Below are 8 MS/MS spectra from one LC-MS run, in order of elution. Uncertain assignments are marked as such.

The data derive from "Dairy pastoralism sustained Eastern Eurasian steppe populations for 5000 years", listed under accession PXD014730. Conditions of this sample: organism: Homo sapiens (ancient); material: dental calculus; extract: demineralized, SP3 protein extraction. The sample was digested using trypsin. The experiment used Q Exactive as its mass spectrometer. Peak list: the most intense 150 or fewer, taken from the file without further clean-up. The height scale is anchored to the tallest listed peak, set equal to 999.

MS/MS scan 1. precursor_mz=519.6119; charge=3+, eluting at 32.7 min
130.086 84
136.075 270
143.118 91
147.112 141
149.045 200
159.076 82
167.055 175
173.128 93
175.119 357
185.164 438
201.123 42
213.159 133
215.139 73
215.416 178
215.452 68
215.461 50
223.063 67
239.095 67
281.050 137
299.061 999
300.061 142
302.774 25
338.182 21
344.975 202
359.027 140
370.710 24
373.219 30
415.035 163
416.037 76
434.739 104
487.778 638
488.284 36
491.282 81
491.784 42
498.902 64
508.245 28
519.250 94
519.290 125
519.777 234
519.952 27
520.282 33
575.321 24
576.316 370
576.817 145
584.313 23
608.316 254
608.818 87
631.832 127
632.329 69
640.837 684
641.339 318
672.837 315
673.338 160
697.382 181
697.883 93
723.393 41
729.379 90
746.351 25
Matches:
1. VLESM(+15.99)IQNPRPTR - secure, 99%
Mods: oxidation on M5
Assignments: [(640.837, "y11-CH4SO++"), (185.164, "a2"), (576.316, "y10-CH4SO++"), (175.119, "y1"), (641.339, "y11-CH4SO++ isotope"), (672.837, "y11++"), (608.316, "y10++"), (697.382, "y12-CH4SO++"), (673.338, "y11++ isotope"), (576.817, "y10-CH4SO++ isotope"), (213.159, "b2"), (434.739, "y7++"), (697.883, "y12-CH4SO++ isotope"), (729.379, "y12++"), (608.818, "y10++ isotope"), (491.282, "y8++"), (491.784, "y8++ isotope"), (723.393, "y6-NH3"), (373.219, "y3"), (370.710, "y6++")]

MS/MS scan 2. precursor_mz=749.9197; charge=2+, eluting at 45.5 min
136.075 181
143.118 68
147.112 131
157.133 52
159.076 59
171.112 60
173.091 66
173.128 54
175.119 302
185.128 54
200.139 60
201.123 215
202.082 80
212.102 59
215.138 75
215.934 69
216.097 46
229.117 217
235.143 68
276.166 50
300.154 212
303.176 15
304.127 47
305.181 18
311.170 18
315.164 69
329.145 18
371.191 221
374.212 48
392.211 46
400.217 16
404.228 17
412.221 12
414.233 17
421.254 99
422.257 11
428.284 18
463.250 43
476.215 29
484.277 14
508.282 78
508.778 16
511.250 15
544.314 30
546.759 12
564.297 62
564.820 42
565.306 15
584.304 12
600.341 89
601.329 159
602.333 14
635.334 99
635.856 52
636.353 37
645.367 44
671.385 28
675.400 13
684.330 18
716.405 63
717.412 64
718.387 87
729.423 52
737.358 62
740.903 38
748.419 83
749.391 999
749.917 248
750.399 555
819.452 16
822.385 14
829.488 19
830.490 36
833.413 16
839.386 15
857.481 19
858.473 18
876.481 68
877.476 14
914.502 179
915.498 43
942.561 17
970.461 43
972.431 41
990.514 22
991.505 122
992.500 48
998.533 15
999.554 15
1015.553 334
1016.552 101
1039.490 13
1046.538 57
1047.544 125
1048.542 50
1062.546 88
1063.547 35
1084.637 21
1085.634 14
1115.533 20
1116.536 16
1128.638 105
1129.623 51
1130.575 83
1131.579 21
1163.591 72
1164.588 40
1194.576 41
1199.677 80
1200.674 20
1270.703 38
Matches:
1. DLAAITGQKPQ(+0.98)VTR - probable, 95%
Mods: deamidation on Q11
Assignments: [(1015.553, "y9"), (175.119, "y1"), (749.917, "p++"), (371.191, "b4"), (229.117, "b2"), (201.123, "a2"), (300.154, "b3"), (914.502, "y8"), (601.329, "y5"), (1128.638, "y10"), (1016.552, "y9 isotope"), (600.341, "y11++"), (1199.677, "y11"), (508.282, "y9++"), (215.138, "int(IT)"), (159.076, "int(TG)"), (185.128, "int(LA)"), (635.856, "y12++"), (729.423, "y6"), (157.133, "int(LA-CO)"), (276.166, "y2"), (915.498, "y8 isotope"), (564.820, "y10++"), (1270.703, "y12"), (740.903, "p-H2O++"), (636.353, "y12++ isotope"), (1200.674, "y11 isotope"), (857.481, "y7"), (400.217, "int(ITGQ)"), (998.533, "y9-NH3"), (602.333, "y5 isotope"), (484.277, "b5"), (584.304, "y5-NH3")]

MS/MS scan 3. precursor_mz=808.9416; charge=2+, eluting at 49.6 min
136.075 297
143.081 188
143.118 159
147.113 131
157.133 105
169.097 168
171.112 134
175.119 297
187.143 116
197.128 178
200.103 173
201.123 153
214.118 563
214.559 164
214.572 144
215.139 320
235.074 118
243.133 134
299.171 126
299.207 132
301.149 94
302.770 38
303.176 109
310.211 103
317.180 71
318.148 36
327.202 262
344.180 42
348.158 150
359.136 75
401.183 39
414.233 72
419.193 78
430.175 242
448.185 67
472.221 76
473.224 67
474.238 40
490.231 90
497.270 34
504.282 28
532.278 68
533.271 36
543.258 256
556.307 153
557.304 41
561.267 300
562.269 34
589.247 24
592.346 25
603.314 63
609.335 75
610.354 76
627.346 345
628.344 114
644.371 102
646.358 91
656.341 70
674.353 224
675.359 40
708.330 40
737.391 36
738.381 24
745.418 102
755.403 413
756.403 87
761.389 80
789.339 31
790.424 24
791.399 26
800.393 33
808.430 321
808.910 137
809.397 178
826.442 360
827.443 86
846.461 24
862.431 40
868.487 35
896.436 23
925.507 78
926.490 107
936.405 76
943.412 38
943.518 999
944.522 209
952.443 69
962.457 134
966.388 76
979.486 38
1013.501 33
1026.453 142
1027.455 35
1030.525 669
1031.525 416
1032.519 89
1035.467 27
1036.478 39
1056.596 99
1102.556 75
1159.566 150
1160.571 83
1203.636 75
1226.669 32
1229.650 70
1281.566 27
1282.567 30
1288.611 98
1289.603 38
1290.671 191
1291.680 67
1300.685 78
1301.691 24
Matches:
1. AAALSM(+15.99)IPTKTGAAQAV - secure, 98%
Mods: oxidation on M6
Assignments: [(943.518, "y10"), (214.118, "b3"), (561.267, "b6"), (327.202, "b4"), (543.258, "b6-H2O"), (674.353, "b7"), (944.522, "y10 isotope"), (1290.671, "y13"), (143.081, "b2"), (200.103, "int(GAA)"), (556.307, "int(PTKTGA)"), (348.158, "int(LSM(+15.99))"), (171.112, "y2-H2O"), (299.207, "a4"), (299.171, "y3-H2O"), (926.490, "y10-NH3"), (745.418, "y8"), (1056.596, "y11"), (301.149, "int(TGAA)"), (646.358, "a7"), (419.193, "int(ALSM(+15.99))"), (1300.685, "b14"), (925.507, "y10-H2O"), (610.354, "b7-CH4SO"), (1203.636, "y12"), (414.233, "b5"), (317.180, "y3"), (656.341, "b7-H2O"), (1229.650, "b13"), (1291.680, "y13 isotope"), (675.359, "b7 isotope"), (533.271, "a6"), (497.270, "b6-CH4SO"), (562.269, "b6 isotope"), (1226.669, "y13-CH4SO"), (1301.691, "b14 isotope"), (846.461, "y9")]

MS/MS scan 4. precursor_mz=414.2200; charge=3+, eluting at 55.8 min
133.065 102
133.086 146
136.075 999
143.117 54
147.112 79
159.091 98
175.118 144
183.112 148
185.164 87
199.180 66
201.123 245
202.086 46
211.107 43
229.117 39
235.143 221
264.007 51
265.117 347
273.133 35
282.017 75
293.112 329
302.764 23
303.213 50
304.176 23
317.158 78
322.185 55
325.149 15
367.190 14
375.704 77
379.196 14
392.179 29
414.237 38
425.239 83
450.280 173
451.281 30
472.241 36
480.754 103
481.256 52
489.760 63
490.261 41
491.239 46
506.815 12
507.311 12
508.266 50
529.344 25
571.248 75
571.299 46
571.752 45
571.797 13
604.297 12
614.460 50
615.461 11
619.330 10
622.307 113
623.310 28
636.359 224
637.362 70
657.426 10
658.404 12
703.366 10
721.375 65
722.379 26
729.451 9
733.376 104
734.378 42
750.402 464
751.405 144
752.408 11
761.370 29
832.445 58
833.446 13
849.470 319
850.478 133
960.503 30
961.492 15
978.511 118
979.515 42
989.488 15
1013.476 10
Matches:
1. VYQ(+0.98)VNWFRK - secure, 99%
Mods: deamidation on Q3
Assignments: [(136.075, "imm(Y)"), (750.402, "y5"), (265.117, "int(YQ(+0.98)-CO)"), (293.112, "int(YQ(+0.98))"), (849.470, "y6"), (201.123, "int(Q(+0.98)V-CO)"), (636.359, "y4"), (235.143, "a2"), (450.280, "y3"), (751.405, "y5 isotope"), (850.478, "y6 isotope"), (978.511, "y7"), (733.376, "y5-NH3"), (159.091, "imm(W)"), (425.239, "y6++"), (147.112, "y1"), (375.704, "y5++"), (637.362, "y4 isotope"), (489.760, "y7++"), (832.445, "y6-NH3"), (303.213, "y2"), (979.515, "y7 isotope"), (734.378, "y5-NH3 isotope"), (490.261, "y7++ isotope"), (229.117, "int(Q(+0.98)V)"), (451.281, "y3 isotope"), (392.179, "b3"), (304.176, "int(FR)"), (961.492, "y7-NH3"), (367.190, "y5-NH3++"), (833.446, "y6-NH3 isotope"), (604.297, "int(NWFR)"), (752.408, "y5 2nd isotope"), (619.330, "y4-NH3")]

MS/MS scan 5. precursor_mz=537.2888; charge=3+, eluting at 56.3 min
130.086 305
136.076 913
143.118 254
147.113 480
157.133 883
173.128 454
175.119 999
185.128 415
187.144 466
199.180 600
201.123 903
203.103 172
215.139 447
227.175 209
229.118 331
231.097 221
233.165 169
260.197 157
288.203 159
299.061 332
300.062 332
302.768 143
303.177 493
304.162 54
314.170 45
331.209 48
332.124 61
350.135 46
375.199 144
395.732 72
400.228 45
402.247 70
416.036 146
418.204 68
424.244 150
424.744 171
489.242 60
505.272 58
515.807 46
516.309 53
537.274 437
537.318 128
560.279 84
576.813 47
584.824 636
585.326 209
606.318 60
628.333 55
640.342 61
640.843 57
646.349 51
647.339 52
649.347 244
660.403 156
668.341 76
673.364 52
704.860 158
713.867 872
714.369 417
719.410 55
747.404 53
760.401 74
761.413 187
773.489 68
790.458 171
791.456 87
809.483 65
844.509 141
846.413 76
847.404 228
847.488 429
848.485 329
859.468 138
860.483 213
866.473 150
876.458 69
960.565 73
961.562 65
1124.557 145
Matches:
1. VEFN(+0.98)SALGPYKGGLR with an M+1 precursor - uncertain, 45%
2. VEFNSALGPYKGGLR with an M+2 precursor - uncertain, 45%
A deamidated peptide is hard to tell from a heavier isotope of the unmodified one.
Assignments (first sequence): [(175.119, "y1"), (136.076, "imm(Y)"), (201.123, "a2"), (847.488, "y8"), (229.118, "b2"), (848.485, "y8 isotope"), (424.744, "y8++ isotope"), (790.458, "y7"), (288.203, "y2"), (424.244, "y8++"), (791.456, "y7 isotope"), (960.565, "y9"), (395.732, "y7++"), (402.247, "y4"), (961.562, "y9 isotope"), (332.124, "int(FN(+0.98)S-H2O)"), (516.309, "y10++"), (350.135, "int(FN(+0.98)S)")]

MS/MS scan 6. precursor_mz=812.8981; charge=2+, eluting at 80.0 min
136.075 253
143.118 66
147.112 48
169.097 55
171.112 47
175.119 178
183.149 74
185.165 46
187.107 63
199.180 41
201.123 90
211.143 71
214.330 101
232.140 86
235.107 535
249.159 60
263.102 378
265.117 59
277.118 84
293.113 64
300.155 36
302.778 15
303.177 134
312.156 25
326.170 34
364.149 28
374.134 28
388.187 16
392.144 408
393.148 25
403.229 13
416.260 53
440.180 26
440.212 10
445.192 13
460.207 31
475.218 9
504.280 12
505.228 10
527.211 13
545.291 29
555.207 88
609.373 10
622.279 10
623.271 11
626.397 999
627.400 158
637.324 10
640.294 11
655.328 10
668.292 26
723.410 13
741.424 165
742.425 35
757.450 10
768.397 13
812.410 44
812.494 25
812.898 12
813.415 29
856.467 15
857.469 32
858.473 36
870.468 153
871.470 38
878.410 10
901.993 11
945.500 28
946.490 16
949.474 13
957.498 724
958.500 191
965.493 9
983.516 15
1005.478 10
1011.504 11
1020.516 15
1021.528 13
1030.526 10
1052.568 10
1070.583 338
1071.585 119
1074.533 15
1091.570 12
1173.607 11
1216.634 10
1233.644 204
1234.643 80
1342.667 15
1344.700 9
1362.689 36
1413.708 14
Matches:
1. N(+0.98)FEYLSEDPLLAGR - secure, 99%
Mods: deamidation on N1
Assignments: [(626.397, "y6"), (957.498, "y9"), (235.107, "a2"), (392.144, "b3"), (263.102, "b2"), (1070.583, "y10"), (136.075, "imm(Y)"), (1233.644, "y11"), (958.500, "y9 isotope"), (175.119, "y1"), (741.424, "y7"), (627.400, "y6 isotope"), (870.468, "y8"), (303.177, "y3"), (1071.585, "y10 isotope"), (201.123, "int(LS)"), (555.207, "b4"), (232.140, "y2"), (277.118, "int(FE)"), (1234.643, "y11 isotope"), (183.149, "int(PL-CO)"), (211.143, "int(PL)"), (293.113, "int(EY)"), (265.117, "int(EY-CO)"), (416.260, "y4"), (871.470, "y8 isotope"), (1362.689, "y12"), (742.425, "y7 isotope"), (326.170, "int(DPL)"), (364.149, "a3"), (374.134, "b3-H2O"), (440.180, "int(FEY)"), (668.292, "b5"), (393.148, "b3 isotope"), (527.211, "a4"), (723.410, "y7-H2O"), (445.192, "int(LSED)"), (812.898, "p++"), (640.294, "a5"), (609.373, "y6-NH3"), (1052.568, "y10-H2O")]

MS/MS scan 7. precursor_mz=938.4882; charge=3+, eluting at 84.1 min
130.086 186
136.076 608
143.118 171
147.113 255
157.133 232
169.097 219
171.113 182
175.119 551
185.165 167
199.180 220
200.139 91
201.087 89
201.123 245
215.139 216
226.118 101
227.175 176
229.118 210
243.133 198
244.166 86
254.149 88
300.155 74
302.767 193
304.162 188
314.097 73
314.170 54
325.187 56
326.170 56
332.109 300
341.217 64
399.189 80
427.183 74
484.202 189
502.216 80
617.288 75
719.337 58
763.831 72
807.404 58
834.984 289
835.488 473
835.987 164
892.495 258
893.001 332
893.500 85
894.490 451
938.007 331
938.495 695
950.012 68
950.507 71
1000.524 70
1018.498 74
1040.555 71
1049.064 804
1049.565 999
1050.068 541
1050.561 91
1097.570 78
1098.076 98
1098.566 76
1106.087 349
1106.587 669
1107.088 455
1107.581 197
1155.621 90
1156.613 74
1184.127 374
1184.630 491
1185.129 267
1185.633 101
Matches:
1. ESDLGVNPTDDGTIIRVTLPALTEER with an M+2 precursor - probable, 90%
Mods: none
Assignments: [(1049.565, "y19++ isotope"), (1049.064, "y19++"), (1106.587, "y20++ isotope"), (175.119, "y1"), (1050.068, "y19++ 2nd isotope"), (1184.630, "y22++ isotope"), (835.488, "y15++ isotope"), (1107.088, "y20++ 2nd isotope"), (1184.127, "y22++"), (1106.087, "y20++"), (893.001, "y16++ isotope"), (332.109, "b3"), (834.984, "y15++"), (1185.129, "y22++ 2nd isotope"), (892.495, "y16++"), (1107.581, "y20++ 3rd isotope"), (484.202, "b5-H2O"), (304.162, "y2"), (835.987, "y15++ 2nd isotope"), (1185.633, "y22++ 3rd isotope"), (1098.076, "y20-NH3++ isotope"), (1050.561, "y19++ 3rd isotope"), (1155.621, "y21++"), (893.500, "y16++ 2nd isotope"), (502.216, "b5"), (1097.570, "y20-NH3++"), (427.183, "b4-H2O"), (314.097, "b3-H2O"), (1040.555, "y19-NH3++"), (950.507, "y17++ isotope"), (950.012, "y17++")]

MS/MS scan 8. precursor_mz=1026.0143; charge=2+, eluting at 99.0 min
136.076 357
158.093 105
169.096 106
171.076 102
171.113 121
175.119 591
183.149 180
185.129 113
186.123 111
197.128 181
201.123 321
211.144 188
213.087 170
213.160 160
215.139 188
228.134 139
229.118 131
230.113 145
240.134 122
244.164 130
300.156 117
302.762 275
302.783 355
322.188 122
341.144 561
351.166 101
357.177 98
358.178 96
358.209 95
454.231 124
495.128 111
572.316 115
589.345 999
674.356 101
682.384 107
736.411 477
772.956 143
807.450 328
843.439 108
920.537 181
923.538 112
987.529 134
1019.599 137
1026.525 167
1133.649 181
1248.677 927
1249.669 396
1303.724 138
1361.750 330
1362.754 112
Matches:
1. SDFPN(+0.98)QIN(+0.98)NVLAFPGLFR - uncertain, 60%
2. SDFPNQ(+0.98)IN(+0.98)NVLAFPGLFR - outside chance, 30%
Too few site-determining ions to place the modification firmly.
Assignments (first sequence): [(589.345, "y5"), (1248.677, "y11"), (175.119, "y1"), (341.144, "int(PN(+0.98)Q)"), (736.411, "y6"), (1361.750, "y12"), (807.450, "y7"), (201.123, "int(IN(+0.98)-CO)"), (1133.649, "y10"), (920.537, "y8"), (213.087, "int(PN(+0.98))"), (213.160, "int(VL)"), (1019.599, "y9"), (229.118, "int(IN(+0.98))"), (454.231, "int(PN(+0.98)QI)"), (322.188, "y2"), (171.113, "int(GL)"), (572.316, "y5-NH3"), (185.129, "int(LA)"), (1362.754, "y12 isotope"), (158.093, "y1-NH3"), (357.177, "int(N(+0.98)QI)")]